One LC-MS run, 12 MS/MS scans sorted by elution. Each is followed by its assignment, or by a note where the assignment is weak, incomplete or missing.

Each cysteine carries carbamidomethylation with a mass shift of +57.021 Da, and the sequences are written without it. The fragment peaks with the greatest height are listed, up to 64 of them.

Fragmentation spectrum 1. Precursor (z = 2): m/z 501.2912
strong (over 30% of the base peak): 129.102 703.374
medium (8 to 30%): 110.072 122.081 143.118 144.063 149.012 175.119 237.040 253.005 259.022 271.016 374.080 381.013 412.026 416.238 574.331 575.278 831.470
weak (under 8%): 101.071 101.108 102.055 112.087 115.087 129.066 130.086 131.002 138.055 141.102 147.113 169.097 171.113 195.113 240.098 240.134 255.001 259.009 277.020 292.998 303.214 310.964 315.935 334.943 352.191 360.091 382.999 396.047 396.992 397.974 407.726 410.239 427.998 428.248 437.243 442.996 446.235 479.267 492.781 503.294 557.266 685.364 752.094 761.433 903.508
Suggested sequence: GLKEAAERK
Certainty: 95%
Competing matches: -
Theoretical neutral mass: 1000.5665 Da; Explained intensity: 46%; Bond coverage: 6 of 8
Peaks accounted for: 101.108 [immonium K] | 102.055 [immonium E] | 112.087 [immonium R-NH3] | 129.102 [y1-H2O] | 130.086 [y1-NH3] | 143.118 [a2] | 147.113 [y1] | 171.113 [b2] | 303.214 [y2] | 352.191 [y6²⁺] | 407.726 [y7-NH3²⁺] | 410.239 [b4-H2O] | 416.238 [y7²⁺] | 428.248 [b4] | 492.781 [p-NH3²⁺] | 503.294 [y4] | 574.331 [y5] | 685.364 [y6-H2O] | 703.374 [y6] | 831.470 [y7]

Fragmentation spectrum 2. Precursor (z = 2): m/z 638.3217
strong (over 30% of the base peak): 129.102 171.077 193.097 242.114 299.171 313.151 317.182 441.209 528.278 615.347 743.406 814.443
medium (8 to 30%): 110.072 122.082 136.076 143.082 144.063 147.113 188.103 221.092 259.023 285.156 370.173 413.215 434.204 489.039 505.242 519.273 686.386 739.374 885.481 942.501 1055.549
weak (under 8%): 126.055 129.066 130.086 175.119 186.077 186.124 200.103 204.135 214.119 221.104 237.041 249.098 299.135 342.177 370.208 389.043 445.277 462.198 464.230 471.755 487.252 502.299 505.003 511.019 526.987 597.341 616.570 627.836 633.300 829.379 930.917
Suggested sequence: unassigned

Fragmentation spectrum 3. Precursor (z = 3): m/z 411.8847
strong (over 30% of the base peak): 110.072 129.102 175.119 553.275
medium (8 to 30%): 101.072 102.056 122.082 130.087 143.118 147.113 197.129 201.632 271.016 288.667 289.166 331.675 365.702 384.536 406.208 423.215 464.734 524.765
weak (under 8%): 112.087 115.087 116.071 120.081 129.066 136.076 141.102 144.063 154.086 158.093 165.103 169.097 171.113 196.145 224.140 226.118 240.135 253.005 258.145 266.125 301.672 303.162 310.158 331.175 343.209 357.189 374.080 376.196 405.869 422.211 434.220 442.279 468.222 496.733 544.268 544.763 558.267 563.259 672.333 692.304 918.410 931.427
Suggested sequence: KGLSREEMQR
Certainty: 99%
Competing matches: -
Theoretical neutral mass: 1232.6296 Da; Explained intensity: 37%; Bond coverage: 7 of 9
Peaks accounted for: 101.072 [immonium Q] | 102.056 [immonium E] | 112.087 [immonium R-NH3] | 141.102 [b3-H2O²⁺] | 158.093 [y1-NH3] | 169.097 [b2-NH3] | 175.119 [y1] | 240.135 [GLS-H2O internal] | 258.145 [GLS internal] | 406.208 [p-NH3³⁺] | 434.220 [y3] | 468.222 [y7²⁺] | 524.765 [y8²⁺] | 544.268 [y9-H2O²⁺] | 544.763 [y9-NH3²⁺] | 553.275 [y9²⁺] | 563.259 [y4] | 692.304 [y5] | 918.410 [y7-NH3]

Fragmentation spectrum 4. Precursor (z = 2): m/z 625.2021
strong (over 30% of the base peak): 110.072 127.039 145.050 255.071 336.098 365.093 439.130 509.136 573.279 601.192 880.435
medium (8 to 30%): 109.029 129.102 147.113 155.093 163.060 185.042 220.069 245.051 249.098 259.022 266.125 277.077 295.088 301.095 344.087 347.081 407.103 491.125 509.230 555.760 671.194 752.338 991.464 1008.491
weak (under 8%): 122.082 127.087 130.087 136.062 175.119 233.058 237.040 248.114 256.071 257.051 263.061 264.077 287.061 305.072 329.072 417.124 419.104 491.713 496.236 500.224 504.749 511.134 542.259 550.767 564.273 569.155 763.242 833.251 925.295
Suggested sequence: no confident match

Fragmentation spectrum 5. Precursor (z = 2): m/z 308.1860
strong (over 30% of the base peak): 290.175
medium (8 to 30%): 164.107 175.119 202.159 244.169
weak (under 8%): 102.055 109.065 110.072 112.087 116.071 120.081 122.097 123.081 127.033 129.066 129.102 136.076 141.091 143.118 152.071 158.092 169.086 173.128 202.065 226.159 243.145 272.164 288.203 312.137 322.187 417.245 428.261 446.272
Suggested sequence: no reliable match

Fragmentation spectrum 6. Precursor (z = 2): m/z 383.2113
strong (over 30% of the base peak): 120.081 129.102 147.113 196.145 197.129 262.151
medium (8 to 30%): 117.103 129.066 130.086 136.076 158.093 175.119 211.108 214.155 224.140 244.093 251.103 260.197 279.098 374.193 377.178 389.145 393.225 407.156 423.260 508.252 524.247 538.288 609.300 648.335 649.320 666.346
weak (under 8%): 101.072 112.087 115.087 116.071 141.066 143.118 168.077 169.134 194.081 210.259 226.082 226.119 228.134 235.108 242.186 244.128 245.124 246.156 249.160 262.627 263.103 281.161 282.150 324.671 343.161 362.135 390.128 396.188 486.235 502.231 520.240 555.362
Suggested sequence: TMSSVLK
Certainty: 45%
Competing matches: -
Peaks accounted for: 129.102 [y1-H2O] | 130.086 [y1-NH3] | 147.113 [y1] | 242.186 [y2-H2O] | 260.197 [y2] | 389.145 [b4-H2O] | 407.156 [b4]

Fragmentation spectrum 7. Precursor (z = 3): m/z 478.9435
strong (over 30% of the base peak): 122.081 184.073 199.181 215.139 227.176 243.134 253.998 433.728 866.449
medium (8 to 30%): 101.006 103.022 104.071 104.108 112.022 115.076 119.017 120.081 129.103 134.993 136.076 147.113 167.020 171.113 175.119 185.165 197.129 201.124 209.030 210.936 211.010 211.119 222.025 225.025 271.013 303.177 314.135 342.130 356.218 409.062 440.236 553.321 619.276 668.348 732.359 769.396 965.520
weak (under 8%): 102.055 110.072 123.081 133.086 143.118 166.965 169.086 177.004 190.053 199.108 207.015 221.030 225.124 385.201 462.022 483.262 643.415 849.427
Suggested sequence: unknown
Seems to contain ions of: ILEIVPTDIHQR (3+, m/z 478.61): 175.119 [y1] | 227.176 [b2] | 303.177 [y2] | 356.218 [b3] | 440.236 [y3] | 553.321 [y4] | 668.348 [y5] | 769.396 [y6] | 866.449 [y7] | 965.520 [y8]

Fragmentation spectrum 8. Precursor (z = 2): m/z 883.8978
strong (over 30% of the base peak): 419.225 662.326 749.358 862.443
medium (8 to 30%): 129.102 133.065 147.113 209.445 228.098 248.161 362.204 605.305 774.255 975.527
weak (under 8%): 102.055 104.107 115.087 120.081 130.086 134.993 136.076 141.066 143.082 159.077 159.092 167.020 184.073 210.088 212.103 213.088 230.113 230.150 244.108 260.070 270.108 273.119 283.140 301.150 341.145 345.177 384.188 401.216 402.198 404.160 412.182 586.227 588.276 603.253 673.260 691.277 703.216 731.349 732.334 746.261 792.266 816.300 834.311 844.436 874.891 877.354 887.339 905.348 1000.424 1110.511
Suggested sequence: unknown

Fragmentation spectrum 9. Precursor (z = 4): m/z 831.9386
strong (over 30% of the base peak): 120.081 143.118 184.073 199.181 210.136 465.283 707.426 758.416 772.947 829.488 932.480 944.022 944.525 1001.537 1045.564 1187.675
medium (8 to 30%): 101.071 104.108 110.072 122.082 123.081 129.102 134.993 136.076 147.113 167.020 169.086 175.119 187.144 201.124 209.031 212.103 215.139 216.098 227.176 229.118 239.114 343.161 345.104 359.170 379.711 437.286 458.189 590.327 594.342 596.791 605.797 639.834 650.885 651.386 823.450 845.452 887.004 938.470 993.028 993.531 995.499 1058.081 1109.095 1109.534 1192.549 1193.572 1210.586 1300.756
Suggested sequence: unassigned

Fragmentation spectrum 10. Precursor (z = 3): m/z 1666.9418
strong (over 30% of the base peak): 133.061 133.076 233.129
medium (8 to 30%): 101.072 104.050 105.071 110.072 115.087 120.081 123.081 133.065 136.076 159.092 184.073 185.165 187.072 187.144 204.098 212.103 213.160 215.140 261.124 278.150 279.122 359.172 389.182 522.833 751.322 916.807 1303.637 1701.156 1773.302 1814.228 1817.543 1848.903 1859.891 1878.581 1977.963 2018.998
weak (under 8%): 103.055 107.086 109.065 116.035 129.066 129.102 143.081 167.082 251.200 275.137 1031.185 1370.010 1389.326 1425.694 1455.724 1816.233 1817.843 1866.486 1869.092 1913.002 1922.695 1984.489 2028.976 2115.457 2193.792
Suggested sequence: unidentified

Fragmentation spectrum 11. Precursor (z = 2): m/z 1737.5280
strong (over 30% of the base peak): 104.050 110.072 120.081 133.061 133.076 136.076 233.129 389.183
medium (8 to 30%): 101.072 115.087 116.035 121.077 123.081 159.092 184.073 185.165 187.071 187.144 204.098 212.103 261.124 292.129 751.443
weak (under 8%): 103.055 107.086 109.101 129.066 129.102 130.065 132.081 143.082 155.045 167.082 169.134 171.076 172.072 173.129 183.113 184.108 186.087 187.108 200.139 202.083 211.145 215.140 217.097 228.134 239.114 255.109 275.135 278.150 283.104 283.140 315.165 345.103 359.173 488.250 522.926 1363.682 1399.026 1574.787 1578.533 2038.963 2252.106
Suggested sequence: unassigned

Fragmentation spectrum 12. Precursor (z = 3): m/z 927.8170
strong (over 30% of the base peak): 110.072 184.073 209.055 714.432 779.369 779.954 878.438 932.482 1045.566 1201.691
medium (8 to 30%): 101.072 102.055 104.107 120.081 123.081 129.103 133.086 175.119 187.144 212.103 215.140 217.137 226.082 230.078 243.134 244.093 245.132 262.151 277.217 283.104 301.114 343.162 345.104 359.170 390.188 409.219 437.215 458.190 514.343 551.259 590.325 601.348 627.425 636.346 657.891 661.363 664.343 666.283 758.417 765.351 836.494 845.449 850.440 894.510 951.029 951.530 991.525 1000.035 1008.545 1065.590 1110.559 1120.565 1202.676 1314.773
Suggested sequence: not identified

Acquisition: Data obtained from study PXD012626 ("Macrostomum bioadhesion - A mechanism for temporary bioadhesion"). Sample origin: Macrostomum lignano. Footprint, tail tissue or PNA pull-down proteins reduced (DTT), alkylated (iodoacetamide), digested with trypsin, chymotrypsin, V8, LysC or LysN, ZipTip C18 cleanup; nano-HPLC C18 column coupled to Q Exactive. Sample conditions: strain: DV1. Protease used: trypsin. Mass spectrometer: Q Exactive. Fragmentation method: HCD.